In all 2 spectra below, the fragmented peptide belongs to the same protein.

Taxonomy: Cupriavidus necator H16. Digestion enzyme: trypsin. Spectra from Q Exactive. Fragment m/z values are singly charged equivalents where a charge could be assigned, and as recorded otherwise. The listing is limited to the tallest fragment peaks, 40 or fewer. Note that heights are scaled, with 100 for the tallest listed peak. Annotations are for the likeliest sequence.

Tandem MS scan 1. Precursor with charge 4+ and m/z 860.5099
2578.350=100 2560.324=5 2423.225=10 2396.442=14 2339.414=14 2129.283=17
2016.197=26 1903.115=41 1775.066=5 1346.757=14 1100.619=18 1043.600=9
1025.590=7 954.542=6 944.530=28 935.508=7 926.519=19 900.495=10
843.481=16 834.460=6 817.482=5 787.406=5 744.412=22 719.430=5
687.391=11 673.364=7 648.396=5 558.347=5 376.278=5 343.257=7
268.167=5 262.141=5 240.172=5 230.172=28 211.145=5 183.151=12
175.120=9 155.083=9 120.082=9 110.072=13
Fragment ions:
- 175.120: y1
- 673.364: y6
- 787.406: y7
- 900.495: y8
- 1346.757: y12
- 1775.066: y14
- 1903.115: y16
- 2016.197: y17
- 2129.283: y18
- 2339.414: y20
- 2396.442: y21
- 343.257: b1
- 558.347: b4
- 687.391: b5
- 744.412: b6
- 843.481: b7
- 944.530: b8
- 1043.600: b9
- 1100.619: b10
- 926.519: b8-H2O
- 1025.590: b9-H2O
- 155.083: int. GP
- 183.151: int. PI-CO
- 211.145: int. PI
- 268.167: int. GPI
- 110.072: H immonium
- 230.172: tag ion
First choice: [TMT6plex]-ITGGQ[Deamidated]GVTVGPILLGAAK[TMT6plex]PVHILNPQATTR 0.99

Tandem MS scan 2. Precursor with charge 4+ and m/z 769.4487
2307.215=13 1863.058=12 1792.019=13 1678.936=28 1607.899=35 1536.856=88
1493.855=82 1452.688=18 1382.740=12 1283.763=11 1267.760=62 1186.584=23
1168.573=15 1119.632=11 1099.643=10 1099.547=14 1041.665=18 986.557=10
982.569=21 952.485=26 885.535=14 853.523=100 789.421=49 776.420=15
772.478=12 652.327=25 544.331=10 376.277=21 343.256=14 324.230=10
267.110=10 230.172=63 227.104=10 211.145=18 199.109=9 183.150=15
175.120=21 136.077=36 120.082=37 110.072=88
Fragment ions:
- 376.277: y1
- 772.478: y5
- 1041.665: y7
- 1267.760: y9
- 1493.855: y11
- 1607.899: y12
- 1678.936: y13
- 1792.019: y14
- 1863.058: y15
- 776.420: b5
- 986.557: b7
- 1099.643: b8
- 1283.763: b10
- 324.230: int. PII
- 544.331: int. ADK[TMT6plex]
- 230.172: tag ion
First choice: TMADK[TMT6plex]PIILALANPEPEIRPEVAK[TMT6plex] 0.99

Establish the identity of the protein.
Malic enzyme (NADP) (maeB, Q0KCX7).

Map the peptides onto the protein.
TMADKPIILALANPEPEIRPEVAK (291-314), ITGGQGVTVGPILLGAAKPVHILNPQATTR (727-756).

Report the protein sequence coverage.
Of 773 residues, they cover 54 (7%).